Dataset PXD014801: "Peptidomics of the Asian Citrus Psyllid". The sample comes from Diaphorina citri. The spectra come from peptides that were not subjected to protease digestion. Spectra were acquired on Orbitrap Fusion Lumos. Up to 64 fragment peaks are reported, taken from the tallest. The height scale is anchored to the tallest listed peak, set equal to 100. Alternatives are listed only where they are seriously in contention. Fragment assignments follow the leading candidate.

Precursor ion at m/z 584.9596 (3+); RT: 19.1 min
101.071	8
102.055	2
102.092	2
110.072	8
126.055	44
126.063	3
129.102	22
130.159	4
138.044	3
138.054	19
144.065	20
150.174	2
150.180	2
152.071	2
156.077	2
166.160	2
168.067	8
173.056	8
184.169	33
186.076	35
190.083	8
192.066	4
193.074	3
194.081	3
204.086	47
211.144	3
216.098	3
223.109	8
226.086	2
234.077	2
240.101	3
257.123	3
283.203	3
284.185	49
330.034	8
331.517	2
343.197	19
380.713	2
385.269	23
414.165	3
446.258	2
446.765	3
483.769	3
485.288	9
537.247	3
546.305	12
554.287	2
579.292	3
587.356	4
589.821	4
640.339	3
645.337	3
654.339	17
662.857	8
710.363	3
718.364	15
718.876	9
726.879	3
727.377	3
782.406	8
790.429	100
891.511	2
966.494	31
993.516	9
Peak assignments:
190.083	y2 +NG
537.247	b4
891.511	b7 +KLL
446.258	b7++
546.305	b9++ +AE
589.821	b10++ +S
654.339	b11++ +E
718.364	b12++ +Q
782.406	b13++ +Q
173.056	y2-NH3
380.713	b6-H2O++
645.337	b11-H2O++
579.292	precursor-NH3+++
101.071	imm. Q
102.055	imm. E
110.072	imm. H
Proposed peptides: {"DRHQKLLAESEQQNG": 0.90}
Calculated mass: 1751.8551 Da | Error: +1.1 ppm | Backbone bonds with an ion: 7 of 14 | Precursor neutral mass: 1751.857 Da | Residues whose order the peaks leave open: D1-Q4, K5-L7, A8-E9, N14-G15